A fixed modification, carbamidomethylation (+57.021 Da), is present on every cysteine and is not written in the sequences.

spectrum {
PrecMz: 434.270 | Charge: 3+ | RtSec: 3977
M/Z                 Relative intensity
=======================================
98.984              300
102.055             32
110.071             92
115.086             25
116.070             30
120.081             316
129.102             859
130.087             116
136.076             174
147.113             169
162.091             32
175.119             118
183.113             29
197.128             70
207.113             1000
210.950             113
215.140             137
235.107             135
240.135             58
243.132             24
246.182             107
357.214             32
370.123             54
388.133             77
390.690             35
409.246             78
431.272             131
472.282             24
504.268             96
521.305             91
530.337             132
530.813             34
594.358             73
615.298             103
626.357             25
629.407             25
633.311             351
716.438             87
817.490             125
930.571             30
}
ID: IKELTSVVQKR 98%
Elemental formula: C57H105N17O17
Calculated monoisotopic mass: 1299.7874 Da
Cleavages seen: 8 of 10
Source protein: Small ribosomal subunit protein uS3 (rps-3, P48152)
Protein positions: 68-78
Measured neutral mass: 1299.788 Da
Residues whose order the peaks leave open: K2-E3, Q9-K10
Fragment matches: 102.055 [Imm-E], 175.119 [y1+], 409.246 [y7++], 431.272 [y3+], 521.305 [y9-H2O++], 530.337 [y4+], 594.358 [y10++], 629.407 [y5+], 716.438 [y6+], 817.490 [y7+], 930.571 [y8+]

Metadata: Species: Caenorhabditis elegans. Young adult worms sonicated in PTS buffer; biotinylated proteins enriched on streptavidin agarose; reduced, alkylated, trypsin digested, detergent removed, C18 desalted. The sample: material: whole animals, neuronal proteins labelled by TurboID; genotype: pkc-1(nj3) loss of function; pan-neuronal TurboID; time: young adult; extract: streptavidin-enriched proteins, total peptides. Proteolysis: trypsin. The measurements used Q Exactive HF as the mass spectrometer and HCD for fragmentation.